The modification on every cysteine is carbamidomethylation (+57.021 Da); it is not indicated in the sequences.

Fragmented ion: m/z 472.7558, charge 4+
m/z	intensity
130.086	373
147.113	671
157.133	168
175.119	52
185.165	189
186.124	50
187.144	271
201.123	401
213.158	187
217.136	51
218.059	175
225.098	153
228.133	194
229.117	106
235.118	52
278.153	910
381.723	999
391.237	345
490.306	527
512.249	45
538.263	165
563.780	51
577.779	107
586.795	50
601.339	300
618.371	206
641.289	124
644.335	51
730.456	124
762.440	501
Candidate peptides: {"VESHFDKITNVQVIMK": "fairly confident"}
PTMs: none
Elemental formula: C84H138N22O25S
Precursor error: +0.9 ppm
Matched intensity: 59%
Protein's organism: Pseudomonas putida
Precursor neutral mass: 1886.994 Da
Order not fixed by the main ion series: V1-E2, S3-Q12
Interpreted peaks:
y(1)-NH3 130.086
y(1) 147.113
internal VI-CO 185.165
a(2) 201.123
internal VI 213.158
internal SH 225.098
internal VQ 228.133
b(2) 229.117
y(2) 278.153
y(3) 391.237
y(4) 490.306
b(10)-NH3(2+) 577.779
y(5)-NH3 601.339

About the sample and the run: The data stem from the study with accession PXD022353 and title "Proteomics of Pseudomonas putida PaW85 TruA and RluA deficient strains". The material is from Pseudomonas putida KT2440. Sample details: strain: PaW85 (KT2440 isogenic); material: whole cells; genotype: rluA deletion; medium: M9 glucose + casamino acids; time: mid-log phase. Proteolysis was carried out with trypsin. The peptides were measured on LTQ Orbitrap XL.